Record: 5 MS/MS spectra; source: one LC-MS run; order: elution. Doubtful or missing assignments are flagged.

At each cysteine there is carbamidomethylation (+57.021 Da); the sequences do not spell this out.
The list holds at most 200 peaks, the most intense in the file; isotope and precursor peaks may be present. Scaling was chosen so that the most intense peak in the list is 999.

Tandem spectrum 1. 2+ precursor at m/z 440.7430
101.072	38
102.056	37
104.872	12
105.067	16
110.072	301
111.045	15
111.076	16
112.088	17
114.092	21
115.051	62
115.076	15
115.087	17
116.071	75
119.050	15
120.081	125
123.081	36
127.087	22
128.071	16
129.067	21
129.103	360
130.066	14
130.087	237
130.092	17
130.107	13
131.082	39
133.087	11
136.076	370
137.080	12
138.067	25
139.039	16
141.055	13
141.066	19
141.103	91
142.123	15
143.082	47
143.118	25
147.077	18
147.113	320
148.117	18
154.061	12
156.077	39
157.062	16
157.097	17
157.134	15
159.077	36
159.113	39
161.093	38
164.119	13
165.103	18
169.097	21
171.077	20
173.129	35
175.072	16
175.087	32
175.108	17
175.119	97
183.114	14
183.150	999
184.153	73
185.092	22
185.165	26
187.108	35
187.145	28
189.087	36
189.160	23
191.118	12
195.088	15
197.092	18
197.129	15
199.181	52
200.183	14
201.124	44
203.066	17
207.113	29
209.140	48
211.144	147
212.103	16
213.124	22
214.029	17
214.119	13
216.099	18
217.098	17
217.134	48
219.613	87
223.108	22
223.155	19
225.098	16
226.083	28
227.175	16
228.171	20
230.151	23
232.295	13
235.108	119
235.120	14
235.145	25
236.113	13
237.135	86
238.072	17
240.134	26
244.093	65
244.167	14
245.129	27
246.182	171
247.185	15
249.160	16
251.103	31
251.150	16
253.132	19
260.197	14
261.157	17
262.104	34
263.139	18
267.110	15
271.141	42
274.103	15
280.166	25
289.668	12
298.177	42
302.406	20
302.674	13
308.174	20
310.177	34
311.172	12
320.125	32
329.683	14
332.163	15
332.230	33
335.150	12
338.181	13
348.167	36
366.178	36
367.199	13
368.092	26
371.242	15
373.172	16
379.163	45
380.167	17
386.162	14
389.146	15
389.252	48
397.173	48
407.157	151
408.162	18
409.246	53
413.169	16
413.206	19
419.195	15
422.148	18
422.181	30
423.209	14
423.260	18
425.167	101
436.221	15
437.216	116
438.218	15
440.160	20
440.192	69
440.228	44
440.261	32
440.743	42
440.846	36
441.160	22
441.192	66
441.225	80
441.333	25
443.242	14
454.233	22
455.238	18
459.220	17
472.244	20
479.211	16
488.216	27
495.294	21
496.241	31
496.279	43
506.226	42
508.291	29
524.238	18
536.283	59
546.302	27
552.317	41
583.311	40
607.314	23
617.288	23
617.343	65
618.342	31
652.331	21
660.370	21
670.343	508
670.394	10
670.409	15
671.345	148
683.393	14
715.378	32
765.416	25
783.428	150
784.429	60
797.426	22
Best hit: PISSSYVK (90%)
Modifications: none
Ions assigned:
183.150,a2+
670.343,y6+
136.076,Y immonium
129.103,y1-H2O+
147.113,y1+
130.087,y1-NH3+
246.182,y2+
783.428,y7+
671.345,y6+ M+1
211.144,b2+
425.167,SSSY internal
184.153,a2+ M+1
244.093,SSS-H2O internal
784.429,y7+ M+1
409.246,y3+
201.124,IS internal
496.279,y4+
298.177,b3+
440.743,parent++
583.311,y5+
173.129,IS-CO internal
262.104,SSS internal
251.103,SY internal
765.416,y7-H2O+
280.166,b3-H2O+
235.145,YV-CO internal
223.108,SY-CO internal
454.233,b5-H2O+
652.331,y6-H2O+
228.171,y2-H2O+
472.244,b5+
263.139,YV internal
148.117,y1+ M+1
147.077,SS-CO internal
157.062,SS-H2O internal
175.072,SS internal
247.185,y2+ M+1
183.114,IS-H2O internal
367.199,b4-H2O+
137.080,Y immonium M+1

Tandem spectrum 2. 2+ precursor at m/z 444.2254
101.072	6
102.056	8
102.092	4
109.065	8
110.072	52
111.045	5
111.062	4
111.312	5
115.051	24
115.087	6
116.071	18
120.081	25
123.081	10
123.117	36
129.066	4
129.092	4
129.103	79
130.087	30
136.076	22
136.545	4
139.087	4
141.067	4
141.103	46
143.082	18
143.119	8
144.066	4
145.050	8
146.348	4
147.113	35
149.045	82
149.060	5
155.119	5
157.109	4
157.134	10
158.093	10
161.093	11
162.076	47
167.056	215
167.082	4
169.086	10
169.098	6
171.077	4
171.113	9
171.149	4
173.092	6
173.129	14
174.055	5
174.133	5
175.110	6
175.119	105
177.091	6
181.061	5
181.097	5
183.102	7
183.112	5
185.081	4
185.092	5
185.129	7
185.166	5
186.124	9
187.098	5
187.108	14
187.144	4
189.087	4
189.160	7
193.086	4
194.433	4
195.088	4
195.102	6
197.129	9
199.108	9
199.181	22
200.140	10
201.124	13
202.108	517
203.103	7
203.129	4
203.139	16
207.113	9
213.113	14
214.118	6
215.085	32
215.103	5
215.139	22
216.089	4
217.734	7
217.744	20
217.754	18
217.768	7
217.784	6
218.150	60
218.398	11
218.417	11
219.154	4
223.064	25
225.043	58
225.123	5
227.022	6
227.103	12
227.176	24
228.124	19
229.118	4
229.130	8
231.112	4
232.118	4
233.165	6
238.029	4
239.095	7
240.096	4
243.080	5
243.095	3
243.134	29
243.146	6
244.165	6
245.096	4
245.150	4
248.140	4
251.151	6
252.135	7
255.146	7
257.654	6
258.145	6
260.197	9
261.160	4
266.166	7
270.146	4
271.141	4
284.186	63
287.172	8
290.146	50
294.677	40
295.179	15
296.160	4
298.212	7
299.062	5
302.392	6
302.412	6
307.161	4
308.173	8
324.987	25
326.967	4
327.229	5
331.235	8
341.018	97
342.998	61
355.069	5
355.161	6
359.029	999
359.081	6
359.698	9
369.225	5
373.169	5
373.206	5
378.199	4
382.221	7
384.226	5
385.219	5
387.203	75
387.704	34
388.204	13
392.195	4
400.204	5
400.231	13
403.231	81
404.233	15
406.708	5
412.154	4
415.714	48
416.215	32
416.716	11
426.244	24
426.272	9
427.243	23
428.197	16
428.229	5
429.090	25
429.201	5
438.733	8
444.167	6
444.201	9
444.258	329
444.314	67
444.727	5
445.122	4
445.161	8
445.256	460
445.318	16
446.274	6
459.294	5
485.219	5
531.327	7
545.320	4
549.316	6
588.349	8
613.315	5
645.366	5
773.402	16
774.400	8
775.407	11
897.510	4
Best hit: not identified

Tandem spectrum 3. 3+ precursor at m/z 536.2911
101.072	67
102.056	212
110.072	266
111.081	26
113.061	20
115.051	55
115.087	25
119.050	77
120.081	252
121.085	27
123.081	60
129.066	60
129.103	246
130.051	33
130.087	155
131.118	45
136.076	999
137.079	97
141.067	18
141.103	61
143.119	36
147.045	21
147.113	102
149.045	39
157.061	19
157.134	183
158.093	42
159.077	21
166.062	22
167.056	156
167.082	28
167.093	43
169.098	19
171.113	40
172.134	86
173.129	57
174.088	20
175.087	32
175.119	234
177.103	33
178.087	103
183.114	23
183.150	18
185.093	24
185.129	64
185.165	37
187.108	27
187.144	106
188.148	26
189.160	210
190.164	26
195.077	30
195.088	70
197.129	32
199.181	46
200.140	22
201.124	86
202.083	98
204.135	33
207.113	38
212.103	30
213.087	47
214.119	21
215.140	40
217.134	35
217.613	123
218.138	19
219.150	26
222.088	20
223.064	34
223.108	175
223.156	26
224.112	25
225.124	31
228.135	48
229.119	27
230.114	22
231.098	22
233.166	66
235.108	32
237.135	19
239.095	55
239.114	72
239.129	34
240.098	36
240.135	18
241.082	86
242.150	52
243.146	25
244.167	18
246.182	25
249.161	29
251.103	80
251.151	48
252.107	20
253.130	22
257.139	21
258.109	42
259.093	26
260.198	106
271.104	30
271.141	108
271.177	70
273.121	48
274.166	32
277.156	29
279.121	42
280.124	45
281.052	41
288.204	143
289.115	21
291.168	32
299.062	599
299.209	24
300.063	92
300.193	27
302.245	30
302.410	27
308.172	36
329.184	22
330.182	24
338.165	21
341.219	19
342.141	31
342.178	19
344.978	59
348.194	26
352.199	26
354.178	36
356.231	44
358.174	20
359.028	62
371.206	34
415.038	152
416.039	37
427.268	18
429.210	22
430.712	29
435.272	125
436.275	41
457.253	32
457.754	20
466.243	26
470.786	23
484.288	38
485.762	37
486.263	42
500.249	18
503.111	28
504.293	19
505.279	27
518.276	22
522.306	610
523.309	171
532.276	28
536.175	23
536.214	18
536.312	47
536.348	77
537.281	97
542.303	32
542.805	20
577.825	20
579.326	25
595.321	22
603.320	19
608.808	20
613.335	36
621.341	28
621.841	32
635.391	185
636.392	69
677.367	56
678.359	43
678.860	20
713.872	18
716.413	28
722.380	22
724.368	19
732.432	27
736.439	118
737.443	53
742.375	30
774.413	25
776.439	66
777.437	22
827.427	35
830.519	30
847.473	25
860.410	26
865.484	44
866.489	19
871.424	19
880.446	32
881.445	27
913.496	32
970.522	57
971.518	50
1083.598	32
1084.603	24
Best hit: LK[GG]QEEETLSFIR (90%)
Modifications: a diglycine remnant of ubiquitin on K2
Ions assigned:
522.306,y4+
120.081,F immonium
175.119,y1+
102.056,E immonium
635.391,y5+
523.309,y4+ M+1
288.204,y2+
435.272,y3+
736.439,y6+
271.177,y2-NH3+
636.392,y5+ M+1
101.072,Q immonium
737.443,y6+ M+1
356.231,b2+
865.484,y7+
158.093,y1-NH3+
436.275,y3+ M+1
484.288,b3+
613.335,b4+
742.375,b5+
121.085,F immonium M+1
505.279,y4-NH3+
348.194,LSF internal
847.473,y7-H2O+
330.182,LSF-H2O internal
595.321,b4-H2O+
866.489,y7+ M+1
871.424,b6+
504.293,y4-H2O+
724.368,b5-H2O+
500.249,K[GG]QE internal

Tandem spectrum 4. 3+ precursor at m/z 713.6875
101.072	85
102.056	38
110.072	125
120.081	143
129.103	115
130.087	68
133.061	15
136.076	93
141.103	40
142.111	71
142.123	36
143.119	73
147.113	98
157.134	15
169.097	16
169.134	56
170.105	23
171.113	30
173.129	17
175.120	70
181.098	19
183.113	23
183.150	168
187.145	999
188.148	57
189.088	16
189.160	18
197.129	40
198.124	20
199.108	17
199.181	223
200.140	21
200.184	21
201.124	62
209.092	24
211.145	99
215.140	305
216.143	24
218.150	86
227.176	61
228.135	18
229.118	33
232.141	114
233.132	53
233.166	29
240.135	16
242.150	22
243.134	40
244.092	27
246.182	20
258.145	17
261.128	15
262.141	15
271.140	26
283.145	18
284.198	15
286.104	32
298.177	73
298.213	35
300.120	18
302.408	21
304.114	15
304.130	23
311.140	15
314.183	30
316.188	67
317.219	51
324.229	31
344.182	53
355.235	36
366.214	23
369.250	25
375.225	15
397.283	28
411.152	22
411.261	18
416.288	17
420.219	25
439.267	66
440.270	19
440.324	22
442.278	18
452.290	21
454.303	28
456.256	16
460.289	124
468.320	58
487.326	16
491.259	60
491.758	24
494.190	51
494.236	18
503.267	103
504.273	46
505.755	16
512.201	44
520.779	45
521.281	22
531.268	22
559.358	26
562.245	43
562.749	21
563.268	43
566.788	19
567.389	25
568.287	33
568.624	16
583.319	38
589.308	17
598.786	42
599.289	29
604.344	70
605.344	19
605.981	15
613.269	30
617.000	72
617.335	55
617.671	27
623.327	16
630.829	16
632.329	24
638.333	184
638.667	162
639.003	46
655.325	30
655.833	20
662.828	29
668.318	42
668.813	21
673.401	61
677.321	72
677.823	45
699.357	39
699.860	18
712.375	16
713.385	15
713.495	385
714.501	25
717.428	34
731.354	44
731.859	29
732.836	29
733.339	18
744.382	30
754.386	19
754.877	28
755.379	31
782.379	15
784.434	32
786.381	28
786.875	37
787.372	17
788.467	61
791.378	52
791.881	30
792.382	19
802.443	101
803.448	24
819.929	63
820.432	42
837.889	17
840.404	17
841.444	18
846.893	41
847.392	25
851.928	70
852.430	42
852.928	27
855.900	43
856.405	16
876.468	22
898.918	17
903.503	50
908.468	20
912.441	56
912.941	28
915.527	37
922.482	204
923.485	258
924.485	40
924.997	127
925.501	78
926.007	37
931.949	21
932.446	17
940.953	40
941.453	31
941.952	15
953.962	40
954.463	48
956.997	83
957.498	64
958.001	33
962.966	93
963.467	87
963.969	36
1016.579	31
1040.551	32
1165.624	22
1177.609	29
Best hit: no confident match

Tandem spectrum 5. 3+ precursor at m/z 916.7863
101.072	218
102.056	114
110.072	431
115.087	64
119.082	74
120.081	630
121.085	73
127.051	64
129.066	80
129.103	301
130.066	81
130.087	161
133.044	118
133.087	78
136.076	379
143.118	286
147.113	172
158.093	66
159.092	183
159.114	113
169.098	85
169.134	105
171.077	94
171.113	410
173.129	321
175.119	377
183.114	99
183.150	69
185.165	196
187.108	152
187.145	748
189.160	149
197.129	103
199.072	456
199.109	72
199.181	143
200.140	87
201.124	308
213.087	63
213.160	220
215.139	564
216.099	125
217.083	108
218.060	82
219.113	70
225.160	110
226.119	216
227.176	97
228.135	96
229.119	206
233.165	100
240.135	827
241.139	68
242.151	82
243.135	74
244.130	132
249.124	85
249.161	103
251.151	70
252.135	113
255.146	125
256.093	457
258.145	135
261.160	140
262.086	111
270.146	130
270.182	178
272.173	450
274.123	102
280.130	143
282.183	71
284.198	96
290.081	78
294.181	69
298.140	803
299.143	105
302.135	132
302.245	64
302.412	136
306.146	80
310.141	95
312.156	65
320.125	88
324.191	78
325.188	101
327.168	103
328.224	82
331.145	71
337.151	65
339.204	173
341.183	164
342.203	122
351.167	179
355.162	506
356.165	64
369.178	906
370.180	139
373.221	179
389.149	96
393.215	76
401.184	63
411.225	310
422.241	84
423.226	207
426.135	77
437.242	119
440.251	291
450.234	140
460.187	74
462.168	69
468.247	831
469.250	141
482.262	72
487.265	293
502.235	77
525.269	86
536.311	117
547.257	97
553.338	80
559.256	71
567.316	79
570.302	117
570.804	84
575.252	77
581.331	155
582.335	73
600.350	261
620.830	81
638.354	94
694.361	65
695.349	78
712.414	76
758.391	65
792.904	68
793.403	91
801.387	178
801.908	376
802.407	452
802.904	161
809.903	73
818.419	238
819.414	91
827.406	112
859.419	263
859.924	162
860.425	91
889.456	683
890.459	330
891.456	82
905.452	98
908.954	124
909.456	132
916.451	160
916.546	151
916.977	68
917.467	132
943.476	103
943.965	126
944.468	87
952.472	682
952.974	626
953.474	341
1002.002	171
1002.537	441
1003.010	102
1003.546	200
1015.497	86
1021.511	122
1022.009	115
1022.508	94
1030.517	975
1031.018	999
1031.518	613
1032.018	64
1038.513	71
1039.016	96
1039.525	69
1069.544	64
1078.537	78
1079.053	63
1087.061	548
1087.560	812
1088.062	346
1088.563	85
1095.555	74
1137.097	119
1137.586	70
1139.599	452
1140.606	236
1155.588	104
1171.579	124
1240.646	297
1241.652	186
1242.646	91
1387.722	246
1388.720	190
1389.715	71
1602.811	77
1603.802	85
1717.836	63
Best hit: none found

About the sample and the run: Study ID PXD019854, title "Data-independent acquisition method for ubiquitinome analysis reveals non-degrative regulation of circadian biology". The biological source of the sample is Homo sapiens. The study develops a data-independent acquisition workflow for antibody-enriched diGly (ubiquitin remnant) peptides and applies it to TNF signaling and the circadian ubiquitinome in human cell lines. Sample details: strain: U2OS; material: cells; treatment: MG132 (proteasome inhibitor); dose: 10 µM; time: 4 h; medium: DMEM with 10% fetal bovine serum; extract: diGly (K-ε-GG) antibody enrichment; fraction: pool P1. Protein digestion was performed with trypsin. The spectra come from Q Exactive, and fragmentation was by HCD.